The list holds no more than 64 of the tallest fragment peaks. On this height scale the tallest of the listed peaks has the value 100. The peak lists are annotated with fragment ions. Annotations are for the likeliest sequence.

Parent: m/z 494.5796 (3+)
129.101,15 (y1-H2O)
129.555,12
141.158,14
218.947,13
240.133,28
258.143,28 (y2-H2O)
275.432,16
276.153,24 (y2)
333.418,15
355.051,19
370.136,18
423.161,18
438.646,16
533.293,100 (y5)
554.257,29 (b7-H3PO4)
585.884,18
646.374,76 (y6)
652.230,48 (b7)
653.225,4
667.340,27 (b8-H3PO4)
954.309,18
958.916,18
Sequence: LAS[Phospho]GGADLALGSIEK (good, 90%)
Elemental formula: C60H105N16O25P
Theoretical neutral mass: 1480.7174 Da
Bonds covered: 4 of 14
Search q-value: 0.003
Protein match: Perilipin-1 (PLIN1, O60240)
Neutral mass: 1480.717 Da
Residues the ladder does not order: L1-D7, L8-A9, G11-I13, E14-K15

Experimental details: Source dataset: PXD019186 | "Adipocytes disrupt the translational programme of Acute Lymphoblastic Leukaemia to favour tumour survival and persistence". Organism of origin: Homo sapiens. The study asks how bone marrow adipocytes change the signalling of acute lymphoblastic leukaemia cells. Nalm-6 cells were co-cultured with 3T3-L1 adipocytes or pre-adipocytes for 24 or 72 h, then profiled by label-free phosphoproteomics. There were two biological replicates per condition, each injected twice. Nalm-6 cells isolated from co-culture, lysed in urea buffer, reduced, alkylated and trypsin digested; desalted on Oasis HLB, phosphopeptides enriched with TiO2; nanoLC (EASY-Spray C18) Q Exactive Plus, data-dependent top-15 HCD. Conditions of this sample: strain: Nalm-6; material: leukaemia cells isolated from co-culture; health: acute lymphoblastic leukaemia; medium: RPMI 1640 with 10% FBS; extract: phosphopeptides (TiO2 enrichment). Cleavage enzyme: trypsin.